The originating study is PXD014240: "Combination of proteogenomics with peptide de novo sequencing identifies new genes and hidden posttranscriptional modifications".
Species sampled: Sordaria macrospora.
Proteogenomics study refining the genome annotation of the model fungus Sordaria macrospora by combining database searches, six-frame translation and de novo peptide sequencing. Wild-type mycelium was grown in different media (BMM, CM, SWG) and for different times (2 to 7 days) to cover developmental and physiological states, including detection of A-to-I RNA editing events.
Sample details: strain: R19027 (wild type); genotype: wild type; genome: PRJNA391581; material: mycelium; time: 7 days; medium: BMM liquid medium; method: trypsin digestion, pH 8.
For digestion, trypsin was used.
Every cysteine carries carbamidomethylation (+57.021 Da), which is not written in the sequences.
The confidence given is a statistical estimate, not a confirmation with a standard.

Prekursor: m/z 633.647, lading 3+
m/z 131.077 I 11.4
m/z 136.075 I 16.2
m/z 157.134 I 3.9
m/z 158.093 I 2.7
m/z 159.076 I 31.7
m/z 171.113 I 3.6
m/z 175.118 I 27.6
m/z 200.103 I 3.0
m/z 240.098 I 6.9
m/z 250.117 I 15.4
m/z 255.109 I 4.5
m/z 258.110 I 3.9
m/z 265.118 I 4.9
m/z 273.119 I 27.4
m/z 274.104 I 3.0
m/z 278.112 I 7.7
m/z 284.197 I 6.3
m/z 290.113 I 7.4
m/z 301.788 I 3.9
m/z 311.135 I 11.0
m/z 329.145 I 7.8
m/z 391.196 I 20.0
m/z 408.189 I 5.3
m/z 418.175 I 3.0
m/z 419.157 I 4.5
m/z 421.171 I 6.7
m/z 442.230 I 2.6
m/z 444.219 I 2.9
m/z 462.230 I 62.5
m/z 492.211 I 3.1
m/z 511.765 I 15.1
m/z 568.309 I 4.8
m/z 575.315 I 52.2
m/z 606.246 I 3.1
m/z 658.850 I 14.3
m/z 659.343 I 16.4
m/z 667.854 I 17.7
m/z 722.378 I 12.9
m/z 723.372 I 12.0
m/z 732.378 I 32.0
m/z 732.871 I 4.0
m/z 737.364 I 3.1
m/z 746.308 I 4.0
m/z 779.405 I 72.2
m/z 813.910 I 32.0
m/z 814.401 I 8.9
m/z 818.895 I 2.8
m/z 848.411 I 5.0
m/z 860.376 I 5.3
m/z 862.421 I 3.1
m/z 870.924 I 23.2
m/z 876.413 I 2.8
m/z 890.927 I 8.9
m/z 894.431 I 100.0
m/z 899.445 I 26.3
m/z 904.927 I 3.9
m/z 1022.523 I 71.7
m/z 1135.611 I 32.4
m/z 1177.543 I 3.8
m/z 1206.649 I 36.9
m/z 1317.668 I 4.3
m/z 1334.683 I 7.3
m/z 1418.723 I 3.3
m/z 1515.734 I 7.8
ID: TGNYEQALKDGFLATDR - 99%
PTMs: none | Chemical formula: C82H127N23O29 | Theoretical neutral mass: 1897.9170 Da | Matched intensity: 90% | Backbone bonds with an ion: 15 of 16 | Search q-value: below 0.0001 | Protein match: Protein phosphatase 2C homolog 2 (SMACR_06516, A0A8S8ZGC1) | Species: Sordaria macrospora
Annotation: 175.118 y1; 391.196 y3; 462.230 y4; 575.315 y5; 722.378 y6; 779.405 y7; 894.431 y8; 1022.523 y9; 511.765 y9 2+; 1135.611 y10; 568.309 y10 2+; 1206.649 y11; 667.854 y12 2+; 732.378 y13 2+; 813.910 y14 2+; 870.924 y15 2+; 899.445 y16 2+; 159.076 b2; 273.119 b3; 1177.543 b11; 158.093 y1-NH3; 444.219 y4-H2O; 876.413 y8-H2O; 1317.668 y12-NH3; 658.850 y12-H2O 2+; 659.343 y12-NH3 2+; 723.372 y13-H2O 2+; 862.421 y15-NH3 2+; 890.927 y16-NH3 2+; 255.109 b3-H2O; 418.175 b4-H2O; 419.157 b4-NH3; 746.308 b7-H2O; 860.376 b8-NH3; 200.103 QA internal; 240.098 EQ-H2O internal; 250.117 NY-CO internal; 258.110 EQ internal; 278.112 NY internal; 311.135 EQA-H2O internal; 329.145 EQA internal; 421.171 YEQ internal; 442.230 EQAL internal; 492.211 YEQA internal; 136.075 imm. Y